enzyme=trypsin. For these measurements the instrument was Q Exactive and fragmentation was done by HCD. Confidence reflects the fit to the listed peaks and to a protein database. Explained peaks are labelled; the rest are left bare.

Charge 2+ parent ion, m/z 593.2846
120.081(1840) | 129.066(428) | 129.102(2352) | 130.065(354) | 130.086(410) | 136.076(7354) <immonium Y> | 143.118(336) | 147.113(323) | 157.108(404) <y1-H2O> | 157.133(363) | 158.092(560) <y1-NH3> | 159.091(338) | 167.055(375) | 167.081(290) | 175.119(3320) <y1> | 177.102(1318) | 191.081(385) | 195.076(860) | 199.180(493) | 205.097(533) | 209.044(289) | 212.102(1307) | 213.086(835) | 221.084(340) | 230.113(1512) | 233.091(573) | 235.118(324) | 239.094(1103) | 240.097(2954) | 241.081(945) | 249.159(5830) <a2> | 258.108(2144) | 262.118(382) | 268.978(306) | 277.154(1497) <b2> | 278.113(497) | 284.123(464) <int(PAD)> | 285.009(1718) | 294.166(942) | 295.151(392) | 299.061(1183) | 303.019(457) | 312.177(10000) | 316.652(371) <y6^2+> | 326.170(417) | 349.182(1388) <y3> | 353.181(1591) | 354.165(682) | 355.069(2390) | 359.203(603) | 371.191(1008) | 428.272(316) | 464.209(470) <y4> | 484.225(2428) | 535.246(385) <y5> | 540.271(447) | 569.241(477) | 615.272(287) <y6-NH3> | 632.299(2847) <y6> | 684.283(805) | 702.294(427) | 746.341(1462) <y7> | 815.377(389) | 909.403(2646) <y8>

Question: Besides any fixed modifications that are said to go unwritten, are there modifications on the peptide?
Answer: No, nothing to report.

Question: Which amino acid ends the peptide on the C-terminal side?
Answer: R, arginine.

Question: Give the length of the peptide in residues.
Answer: Length: 10 residues.

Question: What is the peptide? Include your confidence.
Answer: YIYNPADSSR
How sure: 0.90
Alternative assignments: n/a

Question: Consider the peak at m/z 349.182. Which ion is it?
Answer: The peak at m/z 349.182 is assigned to y3, which represents the last 3 residues (SSR), charge 1+.

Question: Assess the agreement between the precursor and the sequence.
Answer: The m/z should be 593.2804 in theory, so the error is +7.1 ppm.

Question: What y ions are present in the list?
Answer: y1, y3, y4, y5, y6, y7 and y8.

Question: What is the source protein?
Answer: Lipoprotein (kuste4157, Q1Q4H4, Kuenenia stuttgartiensis), residues 101 to 110.